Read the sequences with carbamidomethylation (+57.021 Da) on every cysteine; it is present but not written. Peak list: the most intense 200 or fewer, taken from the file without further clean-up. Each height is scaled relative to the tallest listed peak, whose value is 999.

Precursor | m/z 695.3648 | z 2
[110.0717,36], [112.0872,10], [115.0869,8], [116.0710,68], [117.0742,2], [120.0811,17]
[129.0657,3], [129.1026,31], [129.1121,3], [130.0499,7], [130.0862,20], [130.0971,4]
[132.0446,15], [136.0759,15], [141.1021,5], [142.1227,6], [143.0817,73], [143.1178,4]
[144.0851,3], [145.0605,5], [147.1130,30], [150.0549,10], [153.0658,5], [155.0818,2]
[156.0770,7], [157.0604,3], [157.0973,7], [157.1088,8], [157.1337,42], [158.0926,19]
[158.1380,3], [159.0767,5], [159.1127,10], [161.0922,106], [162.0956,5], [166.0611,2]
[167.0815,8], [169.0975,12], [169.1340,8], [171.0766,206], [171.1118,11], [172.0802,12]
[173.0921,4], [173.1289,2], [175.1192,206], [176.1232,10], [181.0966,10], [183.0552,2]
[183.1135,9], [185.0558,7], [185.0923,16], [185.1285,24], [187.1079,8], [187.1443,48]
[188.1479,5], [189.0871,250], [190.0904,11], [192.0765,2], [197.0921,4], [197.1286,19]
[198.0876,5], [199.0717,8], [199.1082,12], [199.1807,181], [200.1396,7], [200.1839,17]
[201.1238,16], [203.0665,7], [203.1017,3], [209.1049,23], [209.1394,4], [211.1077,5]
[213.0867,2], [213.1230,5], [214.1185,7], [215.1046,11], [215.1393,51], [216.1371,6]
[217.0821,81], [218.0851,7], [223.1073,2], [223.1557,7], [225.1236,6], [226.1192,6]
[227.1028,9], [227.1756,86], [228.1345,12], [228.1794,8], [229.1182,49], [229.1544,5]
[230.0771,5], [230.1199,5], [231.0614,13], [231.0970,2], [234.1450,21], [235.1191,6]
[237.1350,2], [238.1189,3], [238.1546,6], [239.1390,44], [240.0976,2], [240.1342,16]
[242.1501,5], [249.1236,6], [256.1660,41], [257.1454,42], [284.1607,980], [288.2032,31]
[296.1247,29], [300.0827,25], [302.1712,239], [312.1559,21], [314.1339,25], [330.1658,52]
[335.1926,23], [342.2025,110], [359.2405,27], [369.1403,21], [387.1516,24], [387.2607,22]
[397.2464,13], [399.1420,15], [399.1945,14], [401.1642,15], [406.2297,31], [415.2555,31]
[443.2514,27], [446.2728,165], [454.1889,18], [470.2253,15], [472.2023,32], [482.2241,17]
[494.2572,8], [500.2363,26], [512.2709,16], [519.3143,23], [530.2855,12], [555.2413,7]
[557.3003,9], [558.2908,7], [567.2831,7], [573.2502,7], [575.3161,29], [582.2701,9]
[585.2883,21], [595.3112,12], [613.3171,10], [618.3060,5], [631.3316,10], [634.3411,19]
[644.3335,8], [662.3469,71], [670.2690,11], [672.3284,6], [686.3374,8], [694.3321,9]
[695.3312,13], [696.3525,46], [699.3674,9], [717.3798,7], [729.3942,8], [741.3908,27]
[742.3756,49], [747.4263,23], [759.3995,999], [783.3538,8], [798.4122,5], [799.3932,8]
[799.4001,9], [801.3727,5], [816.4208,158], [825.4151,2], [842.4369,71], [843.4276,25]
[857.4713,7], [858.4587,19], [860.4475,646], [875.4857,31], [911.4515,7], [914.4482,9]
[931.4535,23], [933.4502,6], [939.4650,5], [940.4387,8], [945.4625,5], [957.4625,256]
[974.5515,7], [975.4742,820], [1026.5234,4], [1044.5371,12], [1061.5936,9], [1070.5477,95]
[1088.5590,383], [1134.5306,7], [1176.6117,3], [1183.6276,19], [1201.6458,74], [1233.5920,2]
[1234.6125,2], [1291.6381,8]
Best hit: STLLDTPSESAIR
ID confidence: confident
Theoretical neutral mass: 1388.7147 Da
Precursor error: +0.2 ppm
Bonds covered: 11 of 12
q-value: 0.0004
Neutral mass: 1388.715 Da
Residues whose order the peaks leave open: S1-T2
Ion assignments: 759.40 = y7 | 284.16 = b3-H2O | 975.47 = y9 | 860.45 = y8 | 1088.56 = y10 | 957.46 = y9-H2O | 189.09 = b2 | 302.17 = b3 | 171.08 = b2-H2O | 175.12 = y1 | 199.18 = internal-LL-CO | 446.27 = y4 | 342.20 = internal-LLD | 161.09 = a2 | 1070.55 = y10-H2O | 227.18 = internal-LL | 217.08 = internal-DT | 1201.65 = y11 | 662.35 = y6 | 842.44 = y8-H2O | 330.17 = internal-LDT | 215.14 = internal-TL | 229.12 = internal-LD | 742.38 = y7-NH3 | 187.14 = internal-TL-CO | 157.13 = internal-AI-CO | 472.20 = internal-PSESA | 288.20 = y2 | 415.26 = b4 | 296.12 = internal-DTP-H2O | 575.32 = y5 | 443.25 = internal-TLLD | 359.24 = y3 | 741.39 = y7-H2O | 843.43 = y8-NH3 | 314.13 = internal-DTP | 185.13 = internal-AI | 387.26 = a4 | 585.29 = internal-PSESAI | 312.16 = internal-LDT-H2O | 1183.63 = y11-H2O | 158.09 = y1-NH3 | 197.13 = internal-TL-H2O | 200.18 = internal-LL-CO M+1 | 201.12 = internal-LD-CO | 185.09 = internal-PS | 512.27 = b5-H2O | 401.16 = internal-DTPS | 397.25 = b4-H2O | 199.11 = internal-TP | 530.29 = b5 | 172.08 = b2-H2O M+1 | 190.09 = b2 M+1 | 171.11 = internal-TP-CO | 176.12 = y1 M+1 | 631.33 = b6 | 181.10 = internal-TP-H2O | 613.32 = b6-H2O | 112.09 = imm R-NH3 | 557.30 = y5-H2O | 228.18 = internal-LL M+1 | 644.33 = y6-H2O | 167.08 = internal-PS-H2O | 157.11 = y1-H2O | 199.07 = internal-DT-H2O | 558.29 = y5-NH3 | 218.09 = internal-DT M+1 | 157.10 = internal-PS-CO | 230.12 = internal-LD M+1 | 159.08 = internal-SA | 188.15 = internal-TL-CO M+1 | 162.10 = a2 M+1 | 158.14 = internal-AI-CO M+1 | 129.11 = imm R

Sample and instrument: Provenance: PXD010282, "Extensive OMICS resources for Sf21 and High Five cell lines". The study covers Spodoptera frugiperda and Trichoplusia ni. Sample conditions: strain: Sf21; material: cells; extract: tryptic peptides, high pH reversed-phase prefractionated; method: MaxQuant Andromeda peak list, HCD FTMS. Protein cleavage by trypsin. Charge deconvolution was applied to those fragments whose charge was readable.